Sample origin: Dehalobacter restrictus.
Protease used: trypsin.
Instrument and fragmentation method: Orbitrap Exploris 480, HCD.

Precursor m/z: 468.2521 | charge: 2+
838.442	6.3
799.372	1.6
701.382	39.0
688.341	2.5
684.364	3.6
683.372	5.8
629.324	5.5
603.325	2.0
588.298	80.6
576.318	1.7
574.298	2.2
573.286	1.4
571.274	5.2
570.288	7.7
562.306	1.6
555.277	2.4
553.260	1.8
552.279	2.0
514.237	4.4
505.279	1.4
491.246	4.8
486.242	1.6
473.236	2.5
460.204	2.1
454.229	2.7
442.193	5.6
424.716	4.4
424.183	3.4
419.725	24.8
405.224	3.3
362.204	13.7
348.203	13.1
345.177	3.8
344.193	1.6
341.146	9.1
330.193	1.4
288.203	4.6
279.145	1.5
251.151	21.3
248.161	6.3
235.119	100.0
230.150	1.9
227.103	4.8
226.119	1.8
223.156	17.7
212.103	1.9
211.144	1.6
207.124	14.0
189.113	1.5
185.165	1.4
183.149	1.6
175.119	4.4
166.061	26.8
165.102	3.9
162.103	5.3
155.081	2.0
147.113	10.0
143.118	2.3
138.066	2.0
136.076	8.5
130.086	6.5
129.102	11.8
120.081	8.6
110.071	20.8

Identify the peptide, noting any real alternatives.
* PHLPENTK (0.99)

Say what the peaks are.
110.071 (immonium H), 129.102 (y1-H2O), 130.086 (y1-NH3), 147.113 (y1), 183.149 (int LP-CO), 207.124 (a2), 211.144 (int LP), 223.156 (int HL-CO), 227.103 (int PE), 230.150 (y2-H2O), 235.119 (b2), 248.161 (y2), 251.151 (int HL), 330.193 (b3-H2O), 341.146 (int PEN), 344.193 (y3-H2O), 345.177 (y3-NH3), 348.203 (b3), 362.204 (y3), 419.725 (y7²⁺), 442.193 (int PENT), 454.229 (int LPEN), 473.236 (y4-H2O), 491.246 (y4), 570.288 (y5-H2O), 571.274 (y5-NH3), 574.298 (b5), 588.298 (y5), 683.372 (y6-H2O), 688.341 (b6), 701.382 (y6), 838.442 (y7)

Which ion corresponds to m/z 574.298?
What appears at m/z 574.298 is b5, namely the first 5 residues (PHLPE), charge 1+.

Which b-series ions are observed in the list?
b2, b3, b5 and b6.

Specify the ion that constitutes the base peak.
The peak at m/z 235.119 is assigned to b2, which represents the first 2 residues (PH), charge 1+.

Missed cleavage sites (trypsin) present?
No missed sites.